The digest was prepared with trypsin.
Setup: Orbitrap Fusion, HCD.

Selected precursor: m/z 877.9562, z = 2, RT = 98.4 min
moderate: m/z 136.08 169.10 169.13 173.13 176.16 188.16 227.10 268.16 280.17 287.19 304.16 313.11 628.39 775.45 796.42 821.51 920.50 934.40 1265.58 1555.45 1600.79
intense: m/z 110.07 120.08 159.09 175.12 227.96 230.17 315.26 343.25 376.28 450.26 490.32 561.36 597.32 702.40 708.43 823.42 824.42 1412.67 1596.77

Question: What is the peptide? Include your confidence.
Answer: [TMT6plex]-LFAFLNSNWEER
Match confidence: 99%

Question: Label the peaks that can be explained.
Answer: 120.08 F immonium, 159.09 W immonium, 175.12 y1, 230.17 whole tag, 304.16 y2, 315.26 a1, 343.25 b1, 490.32 b2, 561.36 b3, 708.43 b4, 821.51 b5, 934.40 y7, 1265.58 y10, 1412.67 y11

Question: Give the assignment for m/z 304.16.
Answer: The signal at m/z 304.16 corresponds to y2, namely the last 2 residues (ER), charge 1+.